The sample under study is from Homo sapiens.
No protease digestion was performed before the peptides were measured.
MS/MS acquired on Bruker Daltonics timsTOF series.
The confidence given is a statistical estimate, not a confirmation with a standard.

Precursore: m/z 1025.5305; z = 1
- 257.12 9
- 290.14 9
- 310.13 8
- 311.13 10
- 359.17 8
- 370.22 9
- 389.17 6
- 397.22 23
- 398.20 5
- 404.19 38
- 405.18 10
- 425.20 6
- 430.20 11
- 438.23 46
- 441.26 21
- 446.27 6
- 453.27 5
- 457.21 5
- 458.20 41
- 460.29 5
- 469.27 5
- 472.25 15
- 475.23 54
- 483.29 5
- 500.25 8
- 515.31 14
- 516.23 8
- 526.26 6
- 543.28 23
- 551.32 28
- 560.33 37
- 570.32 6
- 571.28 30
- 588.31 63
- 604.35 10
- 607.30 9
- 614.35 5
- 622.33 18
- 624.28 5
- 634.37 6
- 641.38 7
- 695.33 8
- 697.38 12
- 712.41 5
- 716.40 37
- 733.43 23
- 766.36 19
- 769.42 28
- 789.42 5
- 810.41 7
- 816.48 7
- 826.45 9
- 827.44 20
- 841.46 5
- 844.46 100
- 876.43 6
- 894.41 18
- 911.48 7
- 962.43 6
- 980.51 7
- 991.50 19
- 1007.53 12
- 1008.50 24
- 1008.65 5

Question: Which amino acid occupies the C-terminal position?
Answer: Tyrosine (Y)

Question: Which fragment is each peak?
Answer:
438.23	y(3) +KQY
551.32	y(4) +L
769.42	y(6) +FA
911.48	y(8) +AA
257.12	b(3) +NAA
404.19	b(4) +F
475.23	b(5) +A
588.31	b(6) +L
716.40	b(7) +K
844.46	b(8) +Q
457.21	b(5)-H2O
458.20	b(5)-NH3
571.28	b(6)-NH3
826.45	b(8)-H2O
827.44	b(8)-NH3
816.48	a(8)
1007.53	p-H2O
1008.50	p-NH3
290.14	int. AAF
460.29	int. FALK

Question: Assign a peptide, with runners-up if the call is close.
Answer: NAAFALKQY
Est. probability: 99%

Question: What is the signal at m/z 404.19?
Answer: m/z 404.19 is b(4): the first 4 residues (NAAF), charge 1+.

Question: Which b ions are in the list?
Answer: b3, b4, b5, b6, b7 and b8.

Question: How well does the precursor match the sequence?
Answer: Since the calculated m/z is 1025.5415, the error works out to -10.7 ppm.